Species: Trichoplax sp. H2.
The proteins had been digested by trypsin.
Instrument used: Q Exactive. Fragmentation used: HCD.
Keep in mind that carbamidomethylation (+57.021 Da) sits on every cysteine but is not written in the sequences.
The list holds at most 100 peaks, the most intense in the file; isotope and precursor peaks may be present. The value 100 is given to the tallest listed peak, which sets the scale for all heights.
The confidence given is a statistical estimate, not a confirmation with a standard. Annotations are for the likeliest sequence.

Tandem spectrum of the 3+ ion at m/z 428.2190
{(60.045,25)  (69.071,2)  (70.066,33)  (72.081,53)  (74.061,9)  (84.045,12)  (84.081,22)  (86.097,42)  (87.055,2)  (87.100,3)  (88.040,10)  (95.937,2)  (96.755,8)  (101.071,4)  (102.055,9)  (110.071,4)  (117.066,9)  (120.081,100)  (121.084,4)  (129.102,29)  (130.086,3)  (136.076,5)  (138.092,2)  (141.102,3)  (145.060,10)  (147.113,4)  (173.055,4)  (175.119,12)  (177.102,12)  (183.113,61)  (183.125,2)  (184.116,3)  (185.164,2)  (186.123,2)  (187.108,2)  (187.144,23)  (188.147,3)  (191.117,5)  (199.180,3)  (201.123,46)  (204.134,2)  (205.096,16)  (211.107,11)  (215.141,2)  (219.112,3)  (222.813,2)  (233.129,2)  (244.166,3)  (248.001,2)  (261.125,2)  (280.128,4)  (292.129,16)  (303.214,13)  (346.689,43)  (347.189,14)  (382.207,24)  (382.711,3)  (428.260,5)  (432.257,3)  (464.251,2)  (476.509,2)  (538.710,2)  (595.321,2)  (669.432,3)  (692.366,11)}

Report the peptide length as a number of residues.
Its length is 11 residues.

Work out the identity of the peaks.
imm F 120.081, imm V 72.081, a2 201.123, y5^2 346.689, imm P 70.066, imm S 60.045, y6^2 382.207, imm K-NH3 84.081, internal SGF 292.129, internal GF 205.096, y5^2+i 347.189, y2 303.214, internal GF-CO 177.102, imm E-H2O 84.045, y1 175.119, y5 692.366, b2-H2O 211.107, internal SG 145.060, a1 102.055, internal SG-CO 117.066, imm Y 136.076, internal FA-CO 191.117, imm F+i 121.084, y6^2+i 382.711, y3 432.257, internal FA 219.112, internal PY-CO 233.129, y4 595.321, internal PY 261.125, internal VS 187.108

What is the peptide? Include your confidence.
EVSGFAPYEKR
Estimated confidence: 98%
Also possible: nothing close

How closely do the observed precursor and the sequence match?
Taking 428.2191 as the calculated m/z, the error equals -0.1 ppm.

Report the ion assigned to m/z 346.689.
The peak at m/z 346.689 is y5^2: the last 5 residues (PYEKR), charge 2+.

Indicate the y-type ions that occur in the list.
y1, y2, y3, y4, y5 and y6.

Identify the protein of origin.
60S ribosomal protein L36 (TRIADDRAFT_37369, B3RS96, Trichoplax adhaerens), residues 44 to 54.